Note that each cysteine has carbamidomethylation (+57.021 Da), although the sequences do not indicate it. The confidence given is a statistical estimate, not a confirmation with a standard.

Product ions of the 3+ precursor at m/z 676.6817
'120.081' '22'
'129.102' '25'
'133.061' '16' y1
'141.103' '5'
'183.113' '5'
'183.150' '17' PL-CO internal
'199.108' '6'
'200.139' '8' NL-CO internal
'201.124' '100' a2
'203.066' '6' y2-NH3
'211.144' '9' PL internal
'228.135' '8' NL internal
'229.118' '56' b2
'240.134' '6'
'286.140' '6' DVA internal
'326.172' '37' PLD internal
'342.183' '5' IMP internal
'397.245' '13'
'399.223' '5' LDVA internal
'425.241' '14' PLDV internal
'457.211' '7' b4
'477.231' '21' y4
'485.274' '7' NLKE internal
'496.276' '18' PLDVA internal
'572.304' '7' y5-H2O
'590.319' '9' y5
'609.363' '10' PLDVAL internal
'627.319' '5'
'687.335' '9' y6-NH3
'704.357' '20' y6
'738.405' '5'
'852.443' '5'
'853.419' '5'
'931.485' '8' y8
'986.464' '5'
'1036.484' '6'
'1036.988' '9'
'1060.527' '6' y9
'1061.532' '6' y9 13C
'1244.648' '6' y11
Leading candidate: DIMPLDVALENLNLKESN
Confidence: confident
Chemical formula: C87H146N22O31S
Explained intensity: 78%
Bond coverage: 9 of 17
Precursor neutral mass: 2027.023 Da

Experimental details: Peptides were produced with Asp-N as the protease. How were the spectra acquired? On Orbitrap Exploris 480, using HCD.